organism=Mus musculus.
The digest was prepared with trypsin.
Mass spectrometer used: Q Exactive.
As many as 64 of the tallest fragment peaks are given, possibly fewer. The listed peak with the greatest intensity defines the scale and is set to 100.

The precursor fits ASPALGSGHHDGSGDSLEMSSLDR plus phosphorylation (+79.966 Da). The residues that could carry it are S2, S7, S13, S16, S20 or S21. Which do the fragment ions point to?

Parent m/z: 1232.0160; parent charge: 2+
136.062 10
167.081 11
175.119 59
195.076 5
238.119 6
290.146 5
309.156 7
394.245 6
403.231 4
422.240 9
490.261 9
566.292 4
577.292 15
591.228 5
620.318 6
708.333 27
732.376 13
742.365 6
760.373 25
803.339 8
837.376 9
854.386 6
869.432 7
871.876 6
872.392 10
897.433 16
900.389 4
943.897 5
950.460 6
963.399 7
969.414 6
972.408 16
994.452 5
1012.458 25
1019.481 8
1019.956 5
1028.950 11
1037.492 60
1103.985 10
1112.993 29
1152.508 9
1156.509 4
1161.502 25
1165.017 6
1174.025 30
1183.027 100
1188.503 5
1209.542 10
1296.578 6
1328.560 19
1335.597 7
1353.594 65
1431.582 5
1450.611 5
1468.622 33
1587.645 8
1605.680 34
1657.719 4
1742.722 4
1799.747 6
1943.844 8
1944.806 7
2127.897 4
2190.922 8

AS[Phospho]PALGSGHHDGSGDSLEMSSLDR, with S2 as the site. The fragment evidence, y19++ at 972.408, y20++ at 1028.950 and y22++ at 1112.993, agrees with S2 but not with S7. Putting the modification on S2 matches y13 at 1353.594, y14 at 1468.622 and y15 at 1605.680; putting it on S13 does not. The modification must be on S2, not on S16, to fit y9 at 1037.492, y13 at 1353.594 and y15 at 1605.680.

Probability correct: 99%
Peaks accounted for:
175.119 → y1
238.119 → b3-H3PO4
290.146 → y2
309.156 → b4-H3PO4
403.231 → y3
422.240 → b5-H3PO4
490.261 → y4
566.292 → b7-H3PO4
577.292 → y5
708.333 → y6
760.373 → b9-H3PO4
803.339 → y15++
837.376 → y7
871.876 → y16++
897.433 → b10-H3PO4
900.389 → y17++
943.897 → y18++
950.460 → y8
963.399 → y19-H2O++
972.408 → y19++
1012.458 → b11-H3PO4
1019.481 → y9-H2O
1019.956 → y20-H2O++
1028.950 → y20++
1037.492 → y9
1103.985 → y22-H2O++
1112.993 → y22++
1152.508 → y10
1156.509 → b13-H3PO4
1183.027 → p-H3PO4++
1209.542 → y11
1296.578 → y12
1328.560 → b15-H3PO4
1335.597 → y13-H2O
1353.594 → y13
1450.611 → y14-H2O
1468.622 → y14
1605.680 → y15
1657.719 → b18-H3PO4
1742.722 → y16
1799.747 → y17
2190.922 → b23-H3PO4